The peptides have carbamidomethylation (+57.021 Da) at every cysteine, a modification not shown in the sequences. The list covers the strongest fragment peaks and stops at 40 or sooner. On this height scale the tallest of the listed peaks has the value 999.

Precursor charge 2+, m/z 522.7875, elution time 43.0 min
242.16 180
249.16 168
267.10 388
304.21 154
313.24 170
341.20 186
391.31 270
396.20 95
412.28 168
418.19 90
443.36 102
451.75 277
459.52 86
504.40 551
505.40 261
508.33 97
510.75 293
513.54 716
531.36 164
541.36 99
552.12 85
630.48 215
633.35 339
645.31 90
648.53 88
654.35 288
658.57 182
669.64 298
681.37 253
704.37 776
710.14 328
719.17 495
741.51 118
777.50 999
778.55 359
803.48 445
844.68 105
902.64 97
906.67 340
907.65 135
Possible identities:
  AAVVAELSER, probability 99%
Mods: none
Formula: C44H77N13O16
Monoisotopic mass: 1043.5611 Da
Error: -0.6 ppm
Bonds covered: 7 of 9
Residues the ladder does not order: E9-R10
Peak assignments: b3 at 242.16, y2 at 304.21, a4 at 313.24, b4 at 341.20, y3 at 391.31, b5 at 412.28, y8^2+ at 451.75, y4 at 504.40, precursor-18^2+ at 513.54, b6 at 541.36, y5 at 633.35, b7 at 654.35, y6 at 704.37, b8 at 741.51, y7 at 803.48, y8 at 902.64

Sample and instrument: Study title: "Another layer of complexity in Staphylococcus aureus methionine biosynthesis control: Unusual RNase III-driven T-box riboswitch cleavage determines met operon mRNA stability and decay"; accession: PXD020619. This one is from Staphylococcus aureus subsp. aureus str. Newman. Digested with trypsin. Fragmented by CID. Expect fragment mass errors of up to 0.5 m/z.